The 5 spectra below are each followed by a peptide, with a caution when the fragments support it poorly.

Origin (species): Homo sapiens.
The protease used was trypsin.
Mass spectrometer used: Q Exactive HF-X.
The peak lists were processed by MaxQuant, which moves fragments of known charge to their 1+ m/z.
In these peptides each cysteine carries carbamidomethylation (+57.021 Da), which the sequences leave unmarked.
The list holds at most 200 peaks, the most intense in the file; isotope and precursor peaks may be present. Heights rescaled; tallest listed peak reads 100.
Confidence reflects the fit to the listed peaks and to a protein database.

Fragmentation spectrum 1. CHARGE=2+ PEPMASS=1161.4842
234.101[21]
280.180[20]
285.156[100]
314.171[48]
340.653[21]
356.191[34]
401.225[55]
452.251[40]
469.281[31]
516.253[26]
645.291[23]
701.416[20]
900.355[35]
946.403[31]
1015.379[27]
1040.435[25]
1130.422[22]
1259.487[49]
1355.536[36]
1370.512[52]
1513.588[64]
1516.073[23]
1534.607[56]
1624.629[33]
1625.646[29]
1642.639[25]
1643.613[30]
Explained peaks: 280.180 (y2), 285.156 (b3), 314.171 (internal-AIE), 452.251 (b5-NH3), 469.281 (b5), 900.355 (y8), 1015.379 (y9), 1513.588 (y15-H3PO4), 1642.639 (y16-H3PO4)
Sequence: NGILAIEGTGS[Phospho]DVDDDMSGDEK[Label:2H(4)] (moderate) / NGILAIEGT[Phospho]GSDVDDDMSGDEK[Label:2H(4)] (very weak)

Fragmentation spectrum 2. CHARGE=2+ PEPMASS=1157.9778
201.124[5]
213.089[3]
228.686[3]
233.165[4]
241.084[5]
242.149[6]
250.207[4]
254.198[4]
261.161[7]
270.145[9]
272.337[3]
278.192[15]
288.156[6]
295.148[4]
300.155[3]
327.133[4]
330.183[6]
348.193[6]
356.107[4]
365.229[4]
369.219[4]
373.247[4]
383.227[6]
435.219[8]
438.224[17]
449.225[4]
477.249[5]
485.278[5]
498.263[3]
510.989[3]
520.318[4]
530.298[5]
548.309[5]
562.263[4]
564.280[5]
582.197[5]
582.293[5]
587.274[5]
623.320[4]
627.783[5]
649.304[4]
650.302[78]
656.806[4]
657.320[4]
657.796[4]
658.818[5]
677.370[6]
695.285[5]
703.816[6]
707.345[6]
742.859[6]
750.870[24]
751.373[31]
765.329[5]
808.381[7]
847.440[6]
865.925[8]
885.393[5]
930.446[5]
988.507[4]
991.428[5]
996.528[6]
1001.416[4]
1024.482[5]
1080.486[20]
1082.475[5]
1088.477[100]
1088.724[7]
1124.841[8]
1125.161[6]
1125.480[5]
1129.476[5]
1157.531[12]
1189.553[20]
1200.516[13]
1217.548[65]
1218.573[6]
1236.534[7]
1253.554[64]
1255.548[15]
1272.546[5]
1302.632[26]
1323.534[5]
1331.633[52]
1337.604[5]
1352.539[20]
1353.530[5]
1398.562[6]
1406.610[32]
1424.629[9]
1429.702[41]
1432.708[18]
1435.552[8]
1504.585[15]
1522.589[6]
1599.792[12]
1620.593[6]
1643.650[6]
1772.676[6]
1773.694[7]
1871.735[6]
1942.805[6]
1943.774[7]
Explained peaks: 201.124 (b2), 270.145 (b3-H2O), 278.192 (y2), 288.156 (b3), 330.183 (internal-SLF-H2O), 348.193 (internal-SLF), 383.227 (b4-H2O), 438.224 (y3), 520.318 (a5), 530.298 (b5-H2O), 548.309 (b5), 627.783 (y11-H3PO4 2+), 650.302 (y5), 677.370 (b6-H2O), 765.329 (y6), 991.428 (y8), 1088.477 (y9), 1352.539 (y11), 1435.552 (y12-H3PO4), 1522.589 (y13-H3PO4), 1620.593 (y13)
Sequence: LSSLFFST[Phospho]PS[Phospho]PPEDPDCPR[Label:13C(6)] (strong) / LSSLFFS[Phospho]TPS[Phospho]PPEDPDCPR[Label:13C(6)] (very weak)
Modified residues: phosphorylation on T8, phosphorylation on S10 and a heavy SILAC label on R19
Elemental formula: C89[13C]6H143N23O38P2S

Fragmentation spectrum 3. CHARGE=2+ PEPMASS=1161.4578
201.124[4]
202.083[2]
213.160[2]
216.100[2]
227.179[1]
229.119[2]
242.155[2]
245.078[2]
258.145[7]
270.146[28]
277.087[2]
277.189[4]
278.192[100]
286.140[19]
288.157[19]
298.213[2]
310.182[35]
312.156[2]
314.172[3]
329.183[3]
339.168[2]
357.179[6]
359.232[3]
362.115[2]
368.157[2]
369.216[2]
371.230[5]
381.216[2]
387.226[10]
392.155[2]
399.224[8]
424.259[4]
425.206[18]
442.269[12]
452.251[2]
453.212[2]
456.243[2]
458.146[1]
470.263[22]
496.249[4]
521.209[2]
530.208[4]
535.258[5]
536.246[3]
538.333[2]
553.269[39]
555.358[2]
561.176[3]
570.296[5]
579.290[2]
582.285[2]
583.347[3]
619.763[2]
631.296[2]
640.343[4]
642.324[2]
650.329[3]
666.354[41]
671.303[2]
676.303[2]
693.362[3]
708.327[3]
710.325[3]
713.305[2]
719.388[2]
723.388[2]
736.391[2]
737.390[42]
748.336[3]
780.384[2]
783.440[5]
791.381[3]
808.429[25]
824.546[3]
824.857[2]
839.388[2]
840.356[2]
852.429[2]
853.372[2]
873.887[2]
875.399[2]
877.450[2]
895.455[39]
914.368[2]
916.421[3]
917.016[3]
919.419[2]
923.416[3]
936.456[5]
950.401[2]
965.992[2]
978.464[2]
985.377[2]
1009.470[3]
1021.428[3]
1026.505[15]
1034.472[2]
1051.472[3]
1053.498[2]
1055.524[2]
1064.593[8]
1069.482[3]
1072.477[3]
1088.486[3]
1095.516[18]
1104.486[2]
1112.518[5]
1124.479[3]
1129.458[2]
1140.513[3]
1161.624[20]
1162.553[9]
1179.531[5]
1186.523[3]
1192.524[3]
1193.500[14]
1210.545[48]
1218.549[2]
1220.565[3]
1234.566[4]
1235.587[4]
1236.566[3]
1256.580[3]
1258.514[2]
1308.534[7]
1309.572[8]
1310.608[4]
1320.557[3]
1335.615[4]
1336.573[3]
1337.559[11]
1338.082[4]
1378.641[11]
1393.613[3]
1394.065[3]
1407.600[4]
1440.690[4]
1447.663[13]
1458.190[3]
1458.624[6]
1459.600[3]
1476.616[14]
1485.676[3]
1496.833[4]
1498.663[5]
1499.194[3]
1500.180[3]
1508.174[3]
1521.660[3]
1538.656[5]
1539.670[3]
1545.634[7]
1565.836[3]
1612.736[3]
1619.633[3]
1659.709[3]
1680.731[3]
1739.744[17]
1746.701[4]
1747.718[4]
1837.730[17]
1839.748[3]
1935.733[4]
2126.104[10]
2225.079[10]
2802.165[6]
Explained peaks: 201.124 (internal-SI), 202.083 (internal-SN), 213.160 (internal-IV), 245.078 (internal-DE), 270.146 (b3-H2O), 288.157 (b3), 310.182 (y2), 357.179 (internal-LQD), 359.232 (a4), 362.115 (internal-SNC), 369.216 (b4-H2O), 387.226 (b4), 425.206 (y3), 456.243 (b5-H2O), 535.258 (y4-H2O), 536.246 (y4-NH3), 553.269 (y4), 570.296 (b6-H2O), 666.354 (y5), 719.388 (y6-H2O), 737.390 (y6), 748.336 (b7), 808.429 (y7), 877.450 (y8-H2O), 895.455 (y8), 916.421 (b9-H3PO4), 1009.470 (y9-NH3), 1026.505 (y9), 1095.516 (y10-H3PO4), 1193.500 (y10), 1210.545 (y11-H3PO4), 1308.534 (y11), 1407.600 (y12), 1476.616 (y13-H3PO4), 1837.730 (y16-H3PO4)
Sequence: SSIVSNCS[Phospho]VDS[Phospho]MSAALQDER[Label:13C(6)] (strong)
Modified residues: phosphorylation on S8, phosphorylation on S11 and a heavy SILAC label on R20
Elemental formula: C78[13C]6H144N26O42P2S2

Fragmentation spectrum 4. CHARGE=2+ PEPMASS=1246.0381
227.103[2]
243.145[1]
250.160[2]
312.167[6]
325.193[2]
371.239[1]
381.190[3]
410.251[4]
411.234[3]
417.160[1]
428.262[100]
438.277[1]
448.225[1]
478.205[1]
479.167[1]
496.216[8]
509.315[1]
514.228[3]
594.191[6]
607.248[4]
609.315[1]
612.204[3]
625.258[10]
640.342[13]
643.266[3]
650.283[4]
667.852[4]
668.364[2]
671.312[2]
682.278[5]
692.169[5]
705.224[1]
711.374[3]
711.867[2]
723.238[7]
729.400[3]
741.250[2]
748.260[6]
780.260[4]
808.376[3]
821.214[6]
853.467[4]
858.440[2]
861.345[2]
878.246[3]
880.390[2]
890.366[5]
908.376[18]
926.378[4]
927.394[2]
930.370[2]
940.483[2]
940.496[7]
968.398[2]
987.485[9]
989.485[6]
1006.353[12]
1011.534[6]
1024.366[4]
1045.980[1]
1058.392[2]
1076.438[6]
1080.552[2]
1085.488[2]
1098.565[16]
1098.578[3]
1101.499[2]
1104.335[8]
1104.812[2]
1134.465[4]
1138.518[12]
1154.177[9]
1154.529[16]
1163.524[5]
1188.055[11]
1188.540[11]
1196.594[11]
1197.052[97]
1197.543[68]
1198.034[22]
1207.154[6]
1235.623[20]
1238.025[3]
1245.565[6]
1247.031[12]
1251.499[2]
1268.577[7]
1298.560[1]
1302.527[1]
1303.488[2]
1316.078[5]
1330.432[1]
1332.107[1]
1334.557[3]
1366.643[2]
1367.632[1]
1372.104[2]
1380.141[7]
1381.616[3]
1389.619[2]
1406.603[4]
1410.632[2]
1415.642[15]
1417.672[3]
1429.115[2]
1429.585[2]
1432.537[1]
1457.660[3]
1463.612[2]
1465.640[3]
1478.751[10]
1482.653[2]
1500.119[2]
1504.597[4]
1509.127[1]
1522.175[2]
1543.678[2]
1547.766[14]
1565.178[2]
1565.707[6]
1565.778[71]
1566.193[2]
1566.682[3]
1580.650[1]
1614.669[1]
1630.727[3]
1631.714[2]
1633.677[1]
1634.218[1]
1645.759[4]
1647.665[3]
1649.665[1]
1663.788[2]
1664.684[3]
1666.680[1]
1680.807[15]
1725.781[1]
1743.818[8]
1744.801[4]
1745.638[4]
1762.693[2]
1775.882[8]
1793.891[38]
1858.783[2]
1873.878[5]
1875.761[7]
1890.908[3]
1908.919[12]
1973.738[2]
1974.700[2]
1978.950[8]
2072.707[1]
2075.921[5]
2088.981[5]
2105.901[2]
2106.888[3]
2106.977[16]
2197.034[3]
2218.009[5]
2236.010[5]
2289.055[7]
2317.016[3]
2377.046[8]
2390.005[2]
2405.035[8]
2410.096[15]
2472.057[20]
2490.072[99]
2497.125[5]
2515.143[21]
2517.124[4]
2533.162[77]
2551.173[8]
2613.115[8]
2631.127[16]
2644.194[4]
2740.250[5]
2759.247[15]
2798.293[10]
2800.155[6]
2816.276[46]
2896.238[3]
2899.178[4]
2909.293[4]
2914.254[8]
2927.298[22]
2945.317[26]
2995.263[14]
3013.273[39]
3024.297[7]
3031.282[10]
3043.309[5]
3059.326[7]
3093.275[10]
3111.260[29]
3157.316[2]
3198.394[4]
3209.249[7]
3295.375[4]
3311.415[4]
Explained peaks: 325.193 (y3), 417.160 (b3), 438.277 (y4), 448.225 (b4-H3PO4), 509.315 (y5), 650.283 (b6-H3PO4), 729.400 (y7), 748.260 (b6), 858.440 (y8), 861.345 (b7), 930.370 (b8-H2O), 987.485 (y9), 1076.438 (b9), 1085.488 (y10-NH3), 1197.052 (precursor-H3PO4 2+), 1197.543 (precursor-H3PO4 2+ isotope), 1302.527 (b11), 1415.642 (y13), 1504.597 (b13), 1630.727 (y15), 1743.818 (y16), 1745.638 (b15-NH3), 1762.693 (b15)
Sequence: S[Phospho]R[Label:13C(6)]SESDLSQPESDEEGYALSGR[Label:13C(6)] (weak)

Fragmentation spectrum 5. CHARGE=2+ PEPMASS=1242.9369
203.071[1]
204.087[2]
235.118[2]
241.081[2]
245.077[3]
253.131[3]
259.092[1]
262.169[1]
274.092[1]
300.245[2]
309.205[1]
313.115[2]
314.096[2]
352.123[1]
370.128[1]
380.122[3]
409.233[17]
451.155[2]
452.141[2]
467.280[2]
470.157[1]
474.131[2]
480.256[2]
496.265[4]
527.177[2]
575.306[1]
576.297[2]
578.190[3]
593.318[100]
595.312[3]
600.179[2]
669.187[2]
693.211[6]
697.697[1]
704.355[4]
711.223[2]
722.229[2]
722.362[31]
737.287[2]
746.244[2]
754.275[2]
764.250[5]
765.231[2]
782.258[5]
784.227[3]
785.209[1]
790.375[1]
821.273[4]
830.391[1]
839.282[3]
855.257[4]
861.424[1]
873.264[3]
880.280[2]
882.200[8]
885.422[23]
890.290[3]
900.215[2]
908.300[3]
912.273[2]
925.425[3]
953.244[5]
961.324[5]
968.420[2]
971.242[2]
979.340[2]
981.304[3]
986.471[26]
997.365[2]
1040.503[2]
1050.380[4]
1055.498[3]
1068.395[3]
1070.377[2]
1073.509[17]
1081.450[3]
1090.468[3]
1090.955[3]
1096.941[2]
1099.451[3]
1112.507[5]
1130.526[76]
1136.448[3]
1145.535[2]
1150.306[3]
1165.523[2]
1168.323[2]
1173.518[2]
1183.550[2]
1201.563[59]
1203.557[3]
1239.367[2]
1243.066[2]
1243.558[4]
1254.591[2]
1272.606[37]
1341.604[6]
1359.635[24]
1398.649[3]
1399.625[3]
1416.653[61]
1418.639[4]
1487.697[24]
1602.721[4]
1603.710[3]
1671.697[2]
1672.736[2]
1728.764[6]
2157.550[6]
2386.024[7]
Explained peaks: 245.077 (b2), 314.096 (b3-H2O), 409.233 (y3), 474.131 (b4-H2O), 496.265 (y4), 575.306 (y5-H2O), 576.297 (y5-NH3), 593.318 (y5), 704.355 (y6-H2O), 722.362 (y6), 885.422 (y7), 900.215 (b8-H3PO4), 971.242 (b9-H3PO4), 986.471 (y8), 997.365 (y19 2+), 1055.498 (y9-H2O), 1073.509 (y9), 1112.507 (y10-H2O), 1130.526 (y10), 1183.550 (y11-H2O), 1201.563 (y11), 1254.591 (y12-H2O), 1272.606 (y12), 1359.635 (y13), 1398.649 (y14-H2O), 1399.625 (y14-NH3), 1416.653 (y14), 1487.697 (y15), 1602.721 (y16), 1728.764 (y18-H3PO4)
Sequence: EDSCS[Phospho]GS[Phospho]DAGSAAGSTYEPSPMR[Label:13C(6)] (weak) / EDS[Phospho]CSGS[Phospho]DAGSAAGSTYEPSPMR[Label:13C(6)] (very weak) / EDS[Phospho]CS[Phospho]GSDAGSAAGSTYEPSPMR[Label:13C(6)] (very weak)